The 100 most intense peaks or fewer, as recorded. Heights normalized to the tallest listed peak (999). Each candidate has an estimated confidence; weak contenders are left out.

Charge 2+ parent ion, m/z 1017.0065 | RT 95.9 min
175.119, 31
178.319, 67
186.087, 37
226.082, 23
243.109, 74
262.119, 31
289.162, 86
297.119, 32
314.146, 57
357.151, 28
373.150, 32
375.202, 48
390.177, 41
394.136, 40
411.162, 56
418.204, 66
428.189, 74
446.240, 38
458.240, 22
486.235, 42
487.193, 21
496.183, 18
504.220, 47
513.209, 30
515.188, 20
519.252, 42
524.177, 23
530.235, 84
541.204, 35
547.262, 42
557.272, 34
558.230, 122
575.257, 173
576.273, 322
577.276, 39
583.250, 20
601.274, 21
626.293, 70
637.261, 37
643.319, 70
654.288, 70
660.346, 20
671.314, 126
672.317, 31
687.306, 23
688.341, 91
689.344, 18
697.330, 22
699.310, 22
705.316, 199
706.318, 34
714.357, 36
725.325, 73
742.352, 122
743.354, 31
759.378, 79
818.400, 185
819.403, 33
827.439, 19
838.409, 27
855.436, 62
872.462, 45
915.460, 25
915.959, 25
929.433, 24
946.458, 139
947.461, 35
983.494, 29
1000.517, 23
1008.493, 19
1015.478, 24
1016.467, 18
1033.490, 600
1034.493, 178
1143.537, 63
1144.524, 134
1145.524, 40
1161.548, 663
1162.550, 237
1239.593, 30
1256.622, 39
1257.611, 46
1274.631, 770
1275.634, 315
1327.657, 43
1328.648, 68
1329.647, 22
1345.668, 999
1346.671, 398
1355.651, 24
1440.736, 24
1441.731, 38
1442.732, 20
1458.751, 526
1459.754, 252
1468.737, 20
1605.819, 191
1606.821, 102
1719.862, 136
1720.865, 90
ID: ANQNFLALQSQLEGTENR (prob. 99%)
Modified residues: none
Formula: C85H137N27O31
Theoretical neutral mass: 2031.9974 Da
Mass error: +0.5 ppm
Explained intensity: 89%
Bond coverage: 16 of 17
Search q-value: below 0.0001
Order taken from the database: A1-N2
Assignments:
y(1) 175.119
y(2) 289.162
y(3) 418.204
y(4) 519.252
y(5) 576.273
y(6) 705.316
y(7) 818.400
y(8) 946.458
y(9) 1033.490
y(10) 1161.548
y(11) 1274.631
y(12) 1345.668
y(13) 1458.751
y(14) 1605.819
y(15) 1719.862
b(2) 186.087
b(3) 314.146
b(4) 428.189
b(5) 575.257
b(6) 688.341
b(7) 759.378
b(8) 872.462
b(9) 1000.517
y(6)-H2O 687.306
y(8)-NH3 929.433
y(10)-H2O 1143.537
y(10)-NH3 1144.524
y(11)-H2O 1256.622
y(11)-NH3 1257.611
y(12)-H2O 1327.657
y(12)-NH3 1328.648
y(13)-NH3 1441.731
y(16)-H2O 2+ 915.460
b(3)-NH3 297.119
b(4)-NH3 411.162
b(5)-NH3 558.230
b(6)-NH3 671.314
b(7)-NH3 742.352
b(8)-NH3 855.436
b(9)-NH3 983.494
a(5) 547.262
a(6) 660.346
prec-NH3 2+ 1008.493
NQ internal 243.109
NF internal 262.119
NQN internal 357.151
NFL internal 375.202
QNF internal 390.177
NFLA internal 446.240
NQNF internal 504.220
y(5) M+1 577.276
b(6)-NH3 M+1 672.317
b(6) M+1 689.344
y(6) M+1 706.318
b(7)-NH3 M+1 743.354
y(7) M+1 819.403
y(16)-H2O 2+ M+1 915.959
y(8) M+1 947.461
y(9) M+1 1034.493
y(10)-NH3 M+1 1145.524
y(10) M+1 1162.550
y(11) M+1 1275.634
y(12)-NH3 M+1 1329.647
y(12) M+1 1346.671
y(13)-NH3 M+1 1442.732
y(13) M+1 1459.754
y(14) M+1 1606.821
y(15) M+1 1720.865

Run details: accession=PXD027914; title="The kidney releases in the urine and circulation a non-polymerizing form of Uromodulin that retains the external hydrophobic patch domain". Experimental condition: organism: Homo sapiens; method: Orbitrap Fusion Lumos, trypsin digest, EThcD. The peptides result from digestion with trypsin. The data were collected using HCD fragmentation.